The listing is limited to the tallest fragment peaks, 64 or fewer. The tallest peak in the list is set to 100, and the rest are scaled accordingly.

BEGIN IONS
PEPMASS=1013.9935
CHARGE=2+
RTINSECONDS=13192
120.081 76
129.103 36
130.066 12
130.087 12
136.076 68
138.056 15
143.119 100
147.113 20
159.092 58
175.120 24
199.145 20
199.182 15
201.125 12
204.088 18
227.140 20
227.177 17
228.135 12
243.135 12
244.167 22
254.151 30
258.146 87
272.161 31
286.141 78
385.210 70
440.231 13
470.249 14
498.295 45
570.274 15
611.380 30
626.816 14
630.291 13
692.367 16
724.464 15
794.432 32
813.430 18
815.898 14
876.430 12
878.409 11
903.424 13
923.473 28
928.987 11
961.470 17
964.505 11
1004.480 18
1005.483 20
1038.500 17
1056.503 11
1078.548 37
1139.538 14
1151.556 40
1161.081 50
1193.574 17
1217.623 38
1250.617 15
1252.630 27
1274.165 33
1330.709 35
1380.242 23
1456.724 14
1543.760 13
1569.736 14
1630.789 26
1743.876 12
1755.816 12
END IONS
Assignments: a1+ (143.119), Imm-F (120.081), Imm-Y (136.076), Imm-W (159.092), y9+ (1151.556), y1-H2O+ (129.103), b2+ (272.161), b2-H2O+ (254.151), a2+ (244.167), y1+ (147.113), p-NH3++ (1005.483), y8+ (1004.480), b10-H2O+ (1193.574), y10+ (1250.617), y13+ (1569.736), b3-H2O+ (440.231), b5+ (630.291), y7+ (903.424), y14+ (1755.816), y1-NH3+ (130.087), b7+ (876.430), y14++ (878.409)
Candidates:
1) [Carbamidomethyl]-LTWGDFVFTSMFDYLK, about even, 55%
Measured neutral mass: 2025.972 Da

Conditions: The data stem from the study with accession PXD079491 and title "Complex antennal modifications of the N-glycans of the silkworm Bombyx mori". Organism of origin: Bombyx mori. Recorded for this sample: extract: HILIC glycopeptide enrichment, trypsin in-solution digest. Digestion enzyme: trypsin. Fragment spectra were generated by HCD and measured on Q Exactive HF.